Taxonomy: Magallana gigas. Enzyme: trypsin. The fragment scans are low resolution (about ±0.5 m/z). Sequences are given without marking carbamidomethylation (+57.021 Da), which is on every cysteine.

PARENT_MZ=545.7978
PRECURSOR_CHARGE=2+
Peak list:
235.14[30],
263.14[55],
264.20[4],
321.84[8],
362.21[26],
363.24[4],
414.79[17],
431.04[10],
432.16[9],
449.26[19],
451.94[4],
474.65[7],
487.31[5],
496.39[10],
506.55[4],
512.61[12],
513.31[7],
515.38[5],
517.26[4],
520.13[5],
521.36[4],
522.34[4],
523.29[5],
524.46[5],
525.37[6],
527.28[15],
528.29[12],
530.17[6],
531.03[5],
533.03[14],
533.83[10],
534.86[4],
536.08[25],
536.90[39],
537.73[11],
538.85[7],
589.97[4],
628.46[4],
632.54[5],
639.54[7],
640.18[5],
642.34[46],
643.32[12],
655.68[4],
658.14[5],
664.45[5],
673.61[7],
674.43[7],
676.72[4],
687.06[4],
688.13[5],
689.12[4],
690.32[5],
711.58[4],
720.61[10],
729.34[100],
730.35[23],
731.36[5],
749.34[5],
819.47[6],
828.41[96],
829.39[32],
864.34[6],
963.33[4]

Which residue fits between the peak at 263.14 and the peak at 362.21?
Gap 99.07: valine (V), residue mass 99.07.

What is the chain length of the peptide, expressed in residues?
9 amino acid residues.

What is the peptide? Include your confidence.
VYVSPLQER, 99%

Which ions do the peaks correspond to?
235.14 a2+ | 263.14 b2+ | 321.84 y5++ | 362.21 b3+ | 363.24 b3+ isotope | 414.79 y7++ | 432.16 y3+ | 449.26 b4+ | 496.39 y8++ | 527.28 y4-H2O+ | 536.90 p-H2O++ | 642.34 y5+ | 643.32 y5+ isotope | 729.34 y6+ | 730.35 y6+ isotope | 828.41 y7+ | 829.39 y7+ isotope

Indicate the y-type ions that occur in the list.
y3, y5, y6, y7 and y8.

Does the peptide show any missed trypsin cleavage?
No missed cleavages.